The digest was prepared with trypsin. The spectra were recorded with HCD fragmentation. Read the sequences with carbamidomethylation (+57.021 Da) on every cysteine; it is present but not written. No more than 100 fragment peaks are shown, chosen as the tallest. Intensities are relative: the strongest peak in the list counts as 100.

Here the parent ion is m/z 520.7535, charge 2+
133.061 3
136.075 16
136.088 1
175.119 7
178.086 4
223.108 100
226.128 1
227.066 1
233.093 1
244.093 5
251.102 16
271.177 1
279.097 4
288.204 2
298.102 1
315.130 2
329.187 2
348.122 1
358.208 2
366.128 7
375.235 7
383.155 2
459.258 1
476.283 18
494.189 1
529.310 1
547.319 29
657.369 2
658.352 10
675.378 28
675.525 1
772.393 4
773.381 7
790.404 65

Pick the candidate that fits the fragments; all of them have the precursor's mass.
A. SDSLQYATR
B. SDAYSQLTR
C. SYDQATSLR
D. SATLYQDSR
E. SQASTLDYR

C, peptide SYDQATSLR. Matched b and y ions by option: 1 for A, 1 for B, 10 for C, 1 for D and 1 for E.

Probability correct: 99%
Ion assignments:
ion	m/z
imm Y	136.08
y1	175.12
a2	223.11
b2-H2O	233.09
int. DQ	244.09
b2	251.10
y2-NH3	271.18
int. YD	279.10
y2	288.20
int. DQA	315.13
y6-H2O^2	329.19
b3-H2O	348.12
y3-NH3	358.21
b3	366.13
y3	375.24
y4-NH3	459.26
y4	476.28
b4	494.19
y5-H2O	529.31
y5	547.32
y6-H2O	657.37
y6-NH3	658.35
y6	675.38
y7-H2O	772.39
y7-NH3	773.38
y7	790.40